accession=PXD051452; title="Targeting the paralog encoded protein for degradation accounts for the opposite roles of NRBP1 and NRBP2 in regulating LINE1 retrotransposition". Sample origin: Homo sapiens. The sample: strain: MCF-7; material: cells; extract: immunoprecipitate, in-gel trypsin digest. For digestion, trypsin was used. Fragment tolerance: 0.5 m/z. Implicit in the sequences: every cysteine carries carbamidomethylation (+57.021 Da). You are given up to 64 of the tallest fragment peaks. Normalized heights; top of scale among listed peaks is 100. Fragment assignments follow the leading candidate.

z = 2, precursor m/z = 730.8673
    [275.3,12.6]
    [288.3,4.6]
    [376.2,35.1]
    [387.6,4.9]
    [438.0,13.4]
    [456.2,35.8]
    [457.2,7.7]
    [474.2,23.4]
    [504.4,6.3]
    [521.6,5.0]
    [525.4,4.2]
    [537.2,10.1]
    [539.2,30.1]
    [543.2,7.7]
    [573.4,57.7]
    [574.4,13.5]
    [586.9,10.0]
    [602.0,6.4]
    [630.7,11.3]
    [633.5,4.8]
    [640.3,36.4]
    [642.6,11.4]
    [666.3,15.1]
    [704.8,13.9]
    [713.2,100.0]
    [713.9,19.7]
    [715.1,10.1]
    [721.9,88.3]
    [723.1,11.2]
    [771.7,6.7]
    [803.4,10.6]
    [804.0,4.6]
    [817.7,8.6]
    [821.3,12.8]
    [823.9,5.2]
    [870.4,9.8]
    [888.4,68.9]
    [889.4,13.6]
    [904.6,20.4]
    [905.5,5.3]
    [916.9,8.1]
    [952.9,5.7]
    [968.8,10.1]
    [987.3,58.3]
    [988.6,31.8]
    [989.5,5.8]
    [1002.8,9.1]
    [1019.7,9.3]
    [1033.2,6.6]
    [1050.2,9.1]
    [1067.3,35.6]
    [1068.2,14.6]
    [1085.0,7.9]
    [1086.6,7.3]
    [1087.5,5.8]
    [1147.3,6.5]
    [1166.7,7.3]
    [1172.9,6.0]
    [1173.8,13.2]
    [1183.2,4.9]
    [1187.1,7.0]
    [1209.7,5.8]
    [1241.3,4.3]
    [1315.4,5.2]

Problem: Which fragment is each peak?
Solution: 275.3 (y2); 376.2 (y3); 539.2 (y4); 640.3 (y5); 888.4 (y7); 987.3 (y8); 1086.6 (y9); 1173.8 (y10); 666.3 (y12++); 288.3 (b3); 474.2 (b5); 573.4 (b6); 821.3 (b8); 870.4 (y7-H2O); 456.2 (b5-H2O); 803.4 (b8-H2O); 904.6 (b9-H2O); 1067.3 (b10-H2O); 721.9 (prec-H2O++); 457.2 (b5-H2O isotope); 574.4 (b6 isotope); 889.4 (y7 isotope); 905.5 (b9-H2O isotope); 1068.2 (b10-H2O isotope); 1087.5 (y9 isotope)

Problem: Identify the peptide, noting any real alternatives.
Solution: [Acetyl]-SSASVVFTTYTQK
Probability correct: 85%
Could also be: none found